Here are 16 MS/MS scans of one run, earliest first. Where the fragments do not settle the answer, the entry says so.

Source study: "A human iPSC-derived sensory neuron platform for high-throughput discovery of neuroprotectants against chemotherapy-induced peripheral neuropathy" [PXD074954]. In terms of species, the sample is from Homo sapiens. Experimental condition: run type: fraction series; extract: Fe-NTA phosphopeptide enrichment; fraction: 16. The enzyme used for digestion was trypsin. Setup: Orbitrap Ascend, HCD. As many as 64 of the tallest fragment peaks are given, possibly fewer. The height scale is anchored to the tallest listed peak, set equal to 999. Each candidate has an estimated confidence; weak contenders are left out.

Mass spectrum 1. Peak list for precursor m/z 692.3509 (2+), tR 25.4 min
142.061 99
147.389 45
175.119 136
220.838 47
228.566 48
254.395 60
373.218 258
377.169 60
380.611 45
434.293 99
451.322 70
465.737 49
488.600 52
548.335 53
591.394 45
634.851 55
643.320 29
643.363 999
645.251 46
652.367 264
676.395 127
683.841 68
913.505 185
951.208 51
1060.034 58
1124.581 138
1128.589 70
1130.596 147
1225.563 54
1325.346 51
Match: not identified

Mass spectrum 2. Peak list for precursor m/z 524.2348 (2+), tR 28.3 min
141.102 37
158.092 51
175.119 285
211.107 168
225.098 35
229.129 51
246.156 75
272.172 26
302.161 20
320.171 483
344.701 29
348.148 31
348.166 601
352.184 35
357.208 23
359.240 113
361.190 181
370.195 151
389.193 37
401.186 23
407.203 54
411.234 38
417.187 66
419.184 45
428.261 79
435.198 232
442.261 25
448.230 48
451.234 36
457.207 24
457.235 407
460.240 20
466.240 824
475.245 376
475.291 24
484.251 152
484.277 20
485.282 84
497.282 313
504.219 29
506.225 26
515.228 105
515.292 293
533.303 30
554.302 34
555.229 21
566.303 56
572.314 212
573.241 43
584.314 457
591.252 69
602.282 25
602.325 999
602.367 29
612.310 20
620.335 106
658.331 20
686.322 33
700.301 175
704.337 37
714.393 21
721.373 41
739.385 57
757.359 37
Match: no confident match

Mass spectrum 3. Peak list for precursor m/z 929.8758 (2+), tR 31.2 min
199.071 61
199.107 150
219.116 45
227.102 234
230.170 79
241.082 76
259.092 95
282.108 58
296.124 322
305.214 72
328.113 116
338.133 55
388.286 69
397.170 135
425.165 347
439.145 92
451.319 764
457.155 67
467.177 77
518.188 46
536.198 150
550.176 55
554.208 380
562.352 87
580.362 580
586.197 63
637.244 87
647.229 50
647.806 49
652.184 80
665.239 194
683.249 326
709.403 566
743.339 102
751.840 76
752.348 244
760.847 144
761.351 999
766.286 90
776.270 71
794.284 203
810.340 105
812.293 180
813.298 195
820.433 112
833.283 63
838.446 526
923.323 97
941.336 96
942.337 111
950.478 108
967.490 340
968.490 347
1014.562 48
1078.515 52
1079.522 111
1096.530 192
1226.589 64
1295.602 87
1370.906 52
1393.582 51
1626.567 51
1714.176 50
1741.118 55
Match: not identified

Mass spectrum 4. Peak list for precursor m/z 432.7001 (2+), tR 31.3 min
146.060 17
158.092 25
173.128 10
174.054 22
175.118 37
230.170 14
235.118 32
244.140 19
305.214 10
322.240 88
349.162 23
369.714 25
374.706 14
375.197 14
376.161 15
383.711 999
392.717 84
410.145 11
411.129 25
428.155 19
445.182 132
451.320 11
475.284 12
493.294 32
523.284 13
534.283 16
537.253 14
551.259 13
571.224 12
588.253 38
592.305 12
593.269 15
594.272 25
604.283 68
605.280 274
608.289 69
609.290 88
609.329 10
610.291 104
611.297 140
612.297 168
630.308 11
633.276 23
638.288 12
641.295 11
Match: unknown

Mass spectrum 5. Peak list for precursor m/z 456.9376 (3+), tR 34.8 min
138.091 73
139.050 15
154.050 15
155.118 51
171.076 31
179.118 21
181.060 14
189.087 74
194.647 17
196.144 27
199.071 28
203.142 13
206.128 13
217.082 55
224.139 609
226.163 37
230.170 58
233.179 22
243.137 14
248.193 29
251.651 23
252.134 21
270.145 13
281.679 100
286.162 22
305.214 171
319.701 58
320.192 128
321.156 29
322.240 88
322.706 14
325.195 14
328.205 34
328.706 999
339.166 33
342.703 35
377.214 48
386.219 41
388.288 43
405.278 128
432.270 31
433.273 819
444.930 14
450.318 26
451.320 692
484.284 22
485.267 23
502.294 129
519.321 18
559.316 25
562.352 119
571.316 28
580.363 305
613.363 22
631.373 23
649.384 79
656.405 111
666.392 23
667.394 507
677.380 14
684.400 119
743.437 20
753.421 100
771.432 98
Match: no confident match

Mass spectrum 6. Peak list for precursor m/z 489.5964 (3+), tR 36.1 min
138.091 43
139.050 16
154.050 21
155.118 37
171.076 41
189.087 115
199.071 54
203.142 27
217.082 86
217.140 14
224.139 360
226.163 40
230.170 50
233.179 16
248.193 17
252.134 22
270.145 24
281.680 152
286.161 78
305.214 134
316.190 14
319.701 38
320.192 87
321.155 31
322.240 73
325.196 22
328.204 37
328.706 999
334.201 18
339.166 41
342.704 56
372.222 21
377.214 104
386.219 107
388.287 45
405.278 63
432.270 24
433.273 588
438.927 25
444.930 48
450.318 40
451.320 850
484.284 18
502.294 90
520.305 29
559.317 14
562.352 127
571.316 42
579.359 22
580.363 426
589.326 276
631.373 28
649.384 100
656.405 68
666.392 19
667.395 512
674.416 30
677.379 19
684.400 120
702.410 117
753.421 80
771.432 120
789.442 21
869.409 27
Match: [+304.2071]-QSS[+79.9663]LSEK[+304.2071] (confidence 0.90) or [+304.2071]-QS[+79.9663]SLSEK[+304.2071] (confidence 0.05)
Annotation (best match): 189.087 -> internal SE-CO, 199.071 -> internal SE-H2O, 217.082 -> internal SE, 226.163 -> y1++, 281.680 -> y2-H2O++, 305.214 -> cleaved tag, 325.196 -> y3-H2O++, 334.201 -> y3++, 405.278 -> a1+, 433.273 -> b1+, 451.320 -> y1+, 502.294 -> b2-H2O+, 520.305 -> b2+, 562.352 -> y2-H2O+, 580.363 -> y2+, 589.326 -> b3-H3PO4+, 649.384 -> y3-H2O+, 667.395 -> y3+, 702.410 -> b4-H3PO4+, 789.442 -> b5-H3PO4+, 869.409 -> b5-H2O+

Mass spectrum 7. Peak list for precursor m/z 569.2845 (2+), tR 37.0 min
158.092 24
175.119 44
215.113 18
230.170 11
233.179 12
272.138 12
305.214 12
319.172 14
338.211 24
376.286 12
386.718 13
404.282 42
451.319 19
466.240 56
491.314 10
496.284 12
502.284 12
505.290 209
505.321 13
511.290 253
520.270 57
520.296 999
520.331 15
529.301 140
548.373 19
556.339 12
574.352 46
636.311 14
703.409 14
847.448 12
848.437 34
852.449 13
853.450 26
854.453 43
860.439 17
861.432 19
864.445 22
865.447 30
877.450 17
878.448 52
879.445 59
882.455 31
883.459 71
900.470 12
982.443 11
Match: [+304.2071]-VST[+79.9663]FSGR (confidence 0.80)
Annotation: 158.092 -> y1-NH3+, 175.119 -> y1+, 215.113 -> y2-NH3+, 305.214 -> cleaved tag, 319.172 -> y3+, 376.286 -> a1+, 404.282 -> b1+, 466.240 -> y4+, 491.314 -> b2+, 520.296 -> precursor-H3PO4++, 574.352 -> b3-H3PO4+, 636.311 -> y6-H3PO4+

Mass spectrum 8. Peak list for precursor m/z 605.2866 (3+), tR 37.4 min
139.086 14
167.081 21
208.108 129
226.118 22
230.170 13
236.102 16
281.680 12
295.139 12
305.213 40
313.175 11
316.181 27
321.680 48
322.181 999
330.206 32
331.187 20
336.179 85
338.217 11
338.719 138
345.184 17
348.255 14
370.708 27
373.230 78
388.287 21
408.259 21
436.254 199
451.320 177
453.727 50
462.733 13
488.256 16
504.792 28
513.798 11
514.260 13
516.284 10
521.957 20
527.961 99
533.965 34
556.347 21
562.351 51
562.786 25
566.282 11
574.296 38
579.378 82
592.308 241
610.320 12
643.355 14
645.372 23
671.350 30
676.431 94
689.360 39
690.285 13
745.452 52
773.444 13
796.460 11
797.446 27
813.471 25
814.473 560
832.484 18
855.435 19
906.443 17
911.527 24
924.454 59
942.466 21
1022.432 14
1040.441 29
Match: [+304.2071]-MSS[+79.9663]PPSS[+79.9663]PQK[+304.2071] (confidence 0.85) or [+304.2071]-MS[+79.9663]SPPSS[+79.9663]PQK[+304.2071] (confidence 0.15)
Annotation (best match): 281.680 -> y2-NH3++, 305.213 -> cleaved tag, 330.206 -> y3-NH3++, 338.719 -> y3++, 373.230 -> y4-H3PO4++, 408.259 -> a1+, 436.254 -> b1+, 451.320 -> y1+, 513.798 -> y7-H3PO4++, 514.260 -> y6++, 562.351 -> y2-NH3+, 562.786 -> y7++, 579.378 -> y2+, 592.308 -> b3-H3PO4+, 676.431 -> y3+, 689.360 -> b4-H3PO4+, 690.285 -> b3+, 745.452 -> y4-H3PO4+, 832.484 -> y5-H3PO4+, 1040.441 -> b7-H3PO4+

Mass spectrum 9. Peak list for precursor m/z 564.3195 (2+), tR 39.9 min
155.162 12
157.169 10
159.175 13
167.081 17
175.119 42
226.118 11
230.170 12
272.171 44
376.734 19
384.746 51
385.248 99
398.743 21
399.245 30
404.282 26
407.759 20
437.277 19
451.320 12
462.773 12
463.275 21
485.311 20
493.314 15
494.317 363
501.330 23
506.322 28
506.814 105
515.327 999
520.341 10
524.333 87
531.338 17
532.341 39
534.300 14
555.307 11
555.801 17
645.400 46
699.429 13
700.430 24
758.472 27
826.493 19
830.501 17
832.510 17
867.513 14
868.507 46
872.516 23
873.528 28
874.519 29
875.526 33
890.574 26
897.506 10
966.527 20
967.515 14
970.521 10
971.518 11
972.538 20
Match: unidentified

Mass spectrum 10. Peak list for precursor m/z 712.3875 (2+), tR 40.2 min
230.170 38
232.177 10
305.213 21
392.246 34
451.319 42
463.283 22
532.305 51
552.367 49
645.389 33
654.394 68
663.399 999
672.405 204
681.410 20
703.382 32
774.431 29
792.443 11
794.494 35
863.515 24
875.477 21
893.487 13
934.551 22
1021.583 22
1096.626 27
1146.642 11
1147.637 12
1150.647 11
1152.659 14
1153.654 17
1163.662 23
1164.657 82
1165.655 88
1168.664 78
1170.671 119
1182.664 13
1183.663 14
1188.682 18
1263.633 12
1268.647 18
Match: [+304.2071]-SAS[+79.9663]LETK[+304.2071] (confidence 0.99)
Annotation: 305.213 -> cleaved tag, 392.246 -> b1+, 451.319 -> y1+, 463.283 -> b2+, 532.305 -> b3-H3PO4+, 552.367 -> y2+, 645.389 -> b4-H3PO4+, 663.399 -> precursor-H3PO4++, 681.410 -> y3+, 703.382 -> precursor-H2O++, 774.431 -> b5-H3PO4+, 794.494 -> y4+, 863.515 -> y5-H3PO4+, 875.477 -> b6-H3PO4+, 934.551 -> y6-H3PO4+

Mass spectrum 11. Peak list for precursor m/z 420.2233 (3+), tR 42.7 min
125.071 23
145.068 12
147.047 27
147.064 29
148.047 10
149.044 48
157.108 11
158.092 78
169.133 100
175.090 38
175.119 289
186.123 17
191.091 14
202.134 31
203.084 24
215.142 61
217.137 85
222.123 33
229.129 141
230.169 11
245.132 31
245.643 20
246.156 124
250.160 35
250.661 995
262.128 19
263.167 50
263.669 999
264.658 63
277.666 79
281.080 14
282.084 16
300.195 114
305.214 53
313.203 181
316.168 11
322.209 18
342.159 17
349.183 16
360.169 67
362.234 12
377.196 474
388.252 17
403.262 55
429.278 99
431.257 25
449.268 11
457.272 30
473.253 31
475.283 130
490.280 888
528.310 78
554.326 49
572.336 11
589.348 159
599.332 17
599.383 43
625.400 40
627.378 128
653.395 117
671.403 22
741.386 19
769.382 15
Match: [+304.2071]-TS[+79.9663]PVIMAR (confidence 0.70) or [+304.2071]-T[+79.9663]SPVIMAR (confidence 0.30)
Annotation (best match): 157.108 -> y1-H2O+, 158.092 -> y1-NH3+, 175.119 -> y1+, 229.129 -> y2-NH3+, 245.643 -> y4++, 246.156 -> y2+, 305.214 -> cleaved tag, 316.168 -> internal IMA, 360.169 -> y3-NH3+, 377.196 -> y3+, 473.253 -> y4-NH3+, 475.283 -> b2-H3PO4+, 490.280 -> y4+, 572.336 -> b3-H3PO4+, 589.348 -> y5+, 671.403 -> b4-H3PO4+, 741.386 -> a4+, 769.382 -> b4+

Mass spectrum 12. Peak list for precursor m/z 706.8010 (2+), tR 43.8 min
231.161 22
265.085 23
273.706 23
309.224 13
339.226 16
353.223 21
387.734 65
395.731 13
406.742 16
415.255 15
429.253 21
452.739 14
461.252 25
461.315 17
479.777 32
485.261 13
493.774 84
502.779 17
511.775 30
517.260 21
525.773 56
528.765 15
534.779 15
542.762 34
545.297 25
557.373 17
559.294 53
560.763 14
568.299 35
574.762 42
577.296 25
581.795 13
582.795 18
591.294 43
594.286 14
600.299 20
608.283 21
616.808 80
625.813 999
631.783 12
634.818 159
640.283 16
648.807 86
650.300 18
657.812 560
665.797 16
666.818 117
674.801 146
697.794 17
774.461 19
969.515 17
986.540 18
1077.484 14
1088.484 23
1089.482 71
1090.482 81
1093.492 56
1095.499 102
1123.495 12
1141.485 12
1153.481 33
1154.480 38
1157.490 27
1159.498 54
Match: [+304.2071]-RLMS[+79.9663]M[+15.9949]EMD (confidence 0.99)
Annotation: 265.085 -> y2+, 387.734 -> b4-H3PO4++, 461.252 -> b5-H3PO4++, 461.315 -> b1+, 525.773 -> b6-H3PO4++, 557.373 -> b2-NH3+, 574.762 -> b6++, 591.294 -> b7-H3PO4++, 640.283 -> b7++, 657.812 -> precursor-H3PO4++, 674.801 -> precursor-CH4SO++, 697.794 -> precursor-H2O++, 774.461 -> b4-H3PO4+

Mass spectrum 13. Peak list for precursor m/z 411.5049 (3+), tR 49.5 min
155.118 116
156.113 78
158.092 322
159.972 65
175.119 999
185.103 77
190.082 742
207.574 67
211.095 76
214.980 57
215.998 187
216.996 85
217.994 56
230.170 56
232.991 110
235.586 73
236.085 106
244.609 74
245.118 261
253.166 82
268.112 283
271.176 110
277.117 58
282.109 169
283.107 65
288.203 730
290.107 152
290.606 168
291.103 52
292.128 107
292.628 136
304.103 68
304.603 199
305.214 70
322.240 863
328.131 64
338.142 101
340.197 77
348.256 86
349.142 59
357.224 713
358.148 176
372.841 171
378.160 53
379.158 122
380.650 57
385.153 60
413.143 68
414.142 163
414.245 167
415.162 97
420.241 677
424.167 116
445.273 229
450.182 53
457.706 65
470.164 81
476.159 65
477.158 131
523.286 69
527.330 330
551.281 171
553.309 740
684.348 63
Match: unassigned

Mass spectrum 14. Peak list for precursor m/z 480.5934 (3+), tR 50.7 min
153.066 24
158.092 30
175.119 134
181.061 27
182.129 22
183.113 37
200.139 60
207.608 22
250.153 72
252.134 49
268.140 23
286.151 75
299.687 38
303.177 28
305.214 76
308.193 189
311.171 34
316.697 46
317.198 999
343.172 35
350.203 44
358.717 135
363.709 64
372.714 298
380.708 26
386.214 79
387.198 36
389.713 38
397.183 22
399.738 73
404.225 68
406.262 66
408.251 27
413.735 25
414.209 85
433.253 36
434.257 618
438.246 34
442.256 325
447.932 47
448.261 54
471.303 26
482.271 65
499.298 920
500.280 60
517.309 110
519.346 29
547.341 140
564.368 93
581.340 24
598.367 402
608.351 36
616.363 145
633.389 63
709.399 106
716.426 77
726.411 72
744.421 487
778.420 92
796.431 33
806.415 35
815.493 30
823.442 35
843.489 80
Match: unidentified

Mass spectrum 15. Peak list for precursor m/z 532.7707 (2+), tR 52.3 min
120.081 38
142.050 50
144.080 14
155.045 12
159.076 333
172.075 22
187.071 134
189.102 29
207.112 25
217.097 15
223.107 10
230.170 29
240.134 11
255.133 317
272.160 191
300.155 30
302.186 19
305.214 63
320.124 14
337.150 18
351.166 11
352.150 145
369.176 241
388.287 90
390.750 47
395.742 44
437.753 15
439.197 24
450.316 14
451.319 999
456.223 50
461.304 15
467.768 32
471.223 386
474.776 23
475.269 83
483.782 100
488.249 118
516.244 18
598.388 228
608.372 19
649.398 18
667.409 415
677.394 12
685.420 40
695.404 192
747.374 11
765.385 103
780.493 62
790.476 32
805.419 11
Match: unassigned

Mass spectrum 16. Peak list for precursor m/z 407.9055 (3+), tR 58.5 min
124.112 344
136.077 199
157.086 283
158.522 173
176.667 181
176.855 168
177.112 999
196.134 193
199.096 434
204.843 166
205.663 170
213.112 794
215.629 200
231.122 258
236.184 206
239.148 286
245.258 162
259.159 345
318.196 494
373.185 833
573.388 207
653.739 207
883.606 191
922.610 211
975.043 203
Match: none found